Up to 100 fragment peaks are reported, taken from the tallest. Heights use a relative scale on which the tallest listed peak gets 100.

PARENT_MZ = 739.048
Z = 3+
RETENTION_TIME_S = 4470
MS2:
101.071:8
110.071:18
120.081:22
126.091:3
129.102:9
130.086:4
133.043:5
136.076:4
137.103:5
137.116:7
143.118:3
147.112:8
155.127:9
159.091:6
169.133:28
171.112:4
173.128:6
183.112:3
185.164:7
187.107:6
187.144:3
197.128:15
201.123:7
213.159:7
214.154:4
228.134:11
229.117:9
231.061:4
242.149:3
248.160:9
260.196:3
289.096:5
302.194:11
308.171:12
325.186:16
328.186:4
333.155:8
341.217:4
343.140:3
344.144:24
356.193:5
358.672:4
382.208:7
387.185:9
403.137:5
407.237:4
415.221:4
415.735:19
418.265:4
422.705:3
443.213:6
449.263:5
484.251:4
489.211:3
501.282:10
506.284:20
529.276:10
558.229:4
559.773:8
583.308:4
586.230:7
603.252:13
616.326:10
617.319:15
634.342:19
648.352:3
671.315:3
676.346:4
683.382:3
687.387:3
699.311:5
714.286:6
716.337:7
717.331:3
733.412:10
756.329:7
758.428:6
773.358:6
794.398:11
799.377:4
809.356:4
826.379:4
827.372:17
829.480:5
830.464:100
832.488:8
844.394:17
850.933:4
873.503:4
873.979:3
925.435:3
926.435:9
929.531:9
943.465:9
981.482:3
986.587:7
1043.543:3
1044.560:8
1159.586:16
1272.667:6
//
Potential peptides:
  LSC(cam)QNLGAVLDDVPVQGFFK(+8) | 99%
Formula: C93[13C]6H155N23[15N]2O30S
Explained intensity: 71%
Bonds covered: 17 of 19
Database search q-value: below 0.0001
Source protein: Protein RRP5 homolog (PDCD11, Q14690)
Protein positions: 359-378
Taxon: Homo sapiens
Precursor neutral mass: 2214.122 Da
Labelled peaks:
155.127  y1+
302.194  y2+
449.263  y3+
506.284  y4+
634.342  y5+
733.412  y6+
830.464  y7+
415.735  y7++
929.531  y8+
1044.560  y9+
1159.586  y10+
1272.667  y11+
201.123  b2+
489.211  b4+
603.252  b5+
716.337  b6+
773.358  b7+
844.394  b8+
943.465  b9+
137.116  y1-H2O+
617.319  y5-NH3+
183.112  b2-H2O+
343.140  b3-H2O+
586.230  b5-NH3+
699.311  b6-NH3+
756.329  b7-NH3+
826.379  b8-H2O+
827.372  b8-NH3+
926.435  b9-NH3+
173.128  a2+
333.155  a3+
143.118  int(LG-CO)
169.133  int(VP-CO)
171.112  int(LG)
185.164  int(VL-CO)
197.128  int(VP)
213.159  int(VL)
228.134  int(NL)
229.117  int(LD)
231.061  int(DD)
242.149  int(LGA)
289.096  int(C(cam)Q)
325.186  int(PVQ)
328.186  int(VLD)
341.217  int(LGAV)
344.144  int(LDD)
356.193  int(QNL)
382.208  int(PVQG)
403.137  int(C(cam)QN)
443.213  int(VLDD)
529.276  int(PVQGF)
676.346  int(PVQGFF)
101.071  imm Q
120.081  imm F
133.043  imm C(cam)

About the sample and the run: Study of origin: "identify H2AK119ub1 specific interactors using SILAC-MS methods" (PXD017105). The sample comes from Homo sapiens. The sample: strain: HEK293T; material: nuclear extract pull-down; extract: mononucleosome pull-down, in-gel digest; bait: H2AK119ub1 mononucleosome and unmodified H2A mononucleosome mixed. Digested with trypsin. Setup: Q Exactive, HCD.